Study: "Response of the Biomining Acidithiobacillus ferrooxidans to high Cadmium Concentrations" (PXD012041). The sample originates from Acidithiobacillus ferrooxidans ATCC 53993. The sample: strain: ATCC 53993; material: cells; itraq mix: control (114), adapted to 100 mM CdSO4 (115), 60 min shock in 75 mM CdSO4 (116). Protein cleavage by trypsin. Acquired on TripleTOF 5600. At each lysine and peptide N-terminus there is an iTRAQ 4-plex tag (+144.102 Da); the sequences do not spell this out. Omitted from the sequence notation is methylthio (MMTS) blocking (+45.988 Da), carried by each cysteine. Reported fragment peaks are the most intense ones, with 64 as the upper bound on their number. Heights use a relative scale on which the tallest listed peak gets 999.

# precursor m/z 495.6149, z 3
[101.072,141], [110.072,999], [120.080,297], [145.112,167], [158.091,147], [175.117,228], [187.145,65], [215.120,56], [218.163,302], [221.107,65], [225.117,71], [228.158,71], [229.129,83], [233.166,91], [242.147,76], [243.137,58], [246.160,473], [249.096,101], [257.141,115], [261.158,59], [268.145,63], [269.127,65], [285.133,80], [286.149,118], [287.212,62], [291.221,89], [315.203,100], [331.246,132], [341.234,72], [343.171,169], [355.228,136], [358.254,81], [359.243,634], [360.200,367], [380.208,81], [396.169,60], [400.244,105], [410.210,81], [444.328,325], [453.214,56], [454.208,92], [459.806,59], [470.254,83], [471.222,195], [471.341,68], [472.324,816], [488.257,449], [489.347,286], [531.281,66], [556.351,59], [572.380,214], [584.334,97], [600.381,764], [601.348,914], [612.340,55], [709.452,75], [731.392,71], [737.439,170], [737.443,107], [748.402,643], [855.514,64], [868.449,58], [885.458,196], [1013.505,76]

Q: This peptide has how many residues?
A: It contains 12 residues.

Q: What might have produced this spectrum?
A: TLLQHFLQGGAR
Confidence: 0.99

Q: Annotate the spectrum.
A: 175.117 [y1]; 360.200 [y4]; 488.257 [y5]; 601.348 [y6]; 748.402 [y7]; 885.458 [y8]; 246.160 [b1]; 359.243 [b2]; 472.324 [b3]; 600.381 [b4]; 737.443 [b5]; 158.091 [y1-NH3]; 229.129 [y2-NH3]; 286.149 [y3-NH3]; 343.171 [y4-NH3]; 471.222 [y5-NH3]; 731.392 [y7-NH3]; 868.449 [y8-NH3]; 341.234 [b2-H2O]; 218.163 [a1]; 331.246 [a2]; 444.328 [a3]; 709.452 [a5]; 233.166 [int. FL-CO]; 257.141 [int. HF-CO]; 261.158 [int. FL]; 285.133 [int. HF]; 101.072 [Imm-Q]; 110.072 [Imm-H]; 120.080 [Imm-F]

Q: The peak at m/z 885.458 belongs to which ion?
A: m/z 885.458 is due to y8, that is, the last 8 residues (HFLQGGAR), charge 1+.